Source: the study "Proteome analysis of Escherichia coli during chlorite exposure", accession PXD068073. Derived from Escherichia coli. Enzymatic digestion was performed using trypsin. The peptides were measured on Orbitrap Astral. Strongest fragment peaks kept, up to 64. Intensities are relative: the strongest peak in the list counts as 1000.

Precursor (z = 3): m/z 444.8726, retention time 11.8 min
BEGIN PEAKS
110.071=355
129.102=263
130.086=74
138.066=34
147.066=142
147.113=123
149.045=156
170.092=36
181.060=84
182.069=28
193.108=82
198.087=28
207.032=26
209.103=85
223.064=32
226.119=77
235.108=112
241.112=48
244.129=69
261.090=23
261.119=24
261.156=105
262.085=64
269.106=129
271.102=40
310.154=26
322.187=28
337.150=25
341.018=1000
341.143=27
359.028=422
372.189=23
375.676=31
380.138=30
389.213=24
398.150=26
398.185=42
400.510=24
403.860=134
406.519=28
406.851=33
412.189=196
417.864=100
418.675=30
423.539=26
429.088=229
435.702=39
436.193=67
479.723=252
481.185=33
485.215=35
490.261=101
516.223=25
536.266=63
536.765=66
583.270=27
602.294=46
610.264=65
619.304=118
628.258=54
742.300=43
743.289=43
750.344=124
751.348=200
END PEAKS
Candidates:
* NM(+15.99)LAHMETQNK, 99%
PTMs: oxidation on M2
Formula: C53H89N17O19S2
Precursor mass error: -0.2 ppm
Share of listed intensity explained: 33%
Protein match: Periplasmic chaperone Spy (spy, Q8XDZ4)
Location: 115-125
Measured neutral mass: 1331.596 Da
Residues whose order the peaks leave open: N1-M2, A4-H5
Explained peaks:
* 110.071 = Imm-H
* 129.102 = y1-H2O+
* 130.086 = y1-NH3+
* 147.113 = y1+
* 198.087 = b2-CH4SO+
* 244.129 = y2-NH3+
* 261.156 = y2+
* 262.085 = b2+
* 310.154 = y5++
* 322.187 = int(LAH)
* 372.189 = y3-NH3+
* 375.676 = y6++
* 380.138 = int(HME-H2O)
* 389.213 = y3+
* 398.150 = int(HME)
* 423.539 = p-CH4SO+++
* 479.723 = y8++
* 490.261 = y4+
* 536.266 = y9++
* 536.765 = y9++ isotope
* 583.270 = b5+
* 619.304 = y5+
* 750.344 = y6+